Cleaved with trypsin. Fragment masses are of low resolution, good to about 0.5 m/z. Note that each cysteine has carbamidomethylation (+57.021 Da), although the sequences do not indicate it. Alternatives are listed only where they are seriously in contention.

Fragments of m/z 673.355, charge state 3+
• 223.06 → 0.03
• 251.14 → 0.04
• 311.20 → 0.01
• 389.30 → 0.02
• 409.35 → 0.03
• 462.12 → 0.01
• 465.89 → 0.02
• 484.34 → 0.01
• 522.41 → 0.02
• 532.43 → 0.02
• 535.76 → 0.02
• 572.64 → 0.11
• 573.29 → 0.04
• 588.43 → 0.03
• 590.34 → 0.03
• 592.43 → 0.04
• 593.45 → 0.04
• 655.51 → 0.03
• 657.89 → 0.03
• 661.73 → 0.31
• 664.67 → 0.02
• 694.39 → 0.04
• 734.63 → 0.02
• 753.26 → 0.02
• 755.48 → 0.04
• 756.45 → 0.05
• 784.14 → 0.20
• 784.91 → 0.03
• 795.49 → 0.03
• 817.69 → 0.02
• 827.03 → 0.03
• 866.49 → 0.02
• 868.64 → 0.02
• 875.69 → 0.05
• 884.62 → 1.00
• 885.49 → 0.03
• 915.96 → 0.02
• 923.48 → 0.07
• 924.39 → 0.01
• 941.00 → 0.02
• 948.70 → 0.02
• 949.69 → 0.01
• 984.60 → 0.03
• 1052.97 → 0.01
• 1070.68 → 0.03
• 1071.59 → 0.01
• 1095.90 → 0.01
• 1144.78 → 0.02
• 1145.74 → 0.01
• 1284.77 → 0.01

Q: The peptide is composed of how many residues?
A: It has 18 residues.

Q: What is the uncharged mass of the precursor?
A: 2017.043 Da, which is the difference m/z − 1.00728 multiplied by 3.

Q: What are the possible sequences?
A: HIPCLITIFGATGDLSHR[+10.0083]
Confidence in the match: near certain, 99%

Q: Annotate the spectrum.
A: 884.62 y16^2 | 923.48 y9 | 875.69 y16-18^2 | 251.14 b2 | 593.45 a5 | 694.39 y6 | 592.43 y11^2 | 409.35 y3 | 590.34 y16^3 | 827.03 y15-18^2 | 795.49 y7 | 1070.68 y10 | 734.63 b6 | 948.70 b8 | 866.49 y8 | 535.76 y10^2 | 924.39 y9 isotope | 1071.59 y10 isotope | 1284.77 y12 | 949.69 b8 isotope

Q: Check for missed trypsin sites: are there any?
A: Missed cleavages: none.

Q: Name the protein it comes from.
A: Glucose-6-phosphate 1-dehydrogenase (zwf, A0A0H3KGM7), residues 7 to 24.

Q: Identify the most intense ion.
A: m/z: 884.62 | Ion: y16^2 | Description: the last 16 residues (PCLITIFGATGDLSHR), charge 2+

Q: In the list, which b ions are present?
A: b2, b6 and b8.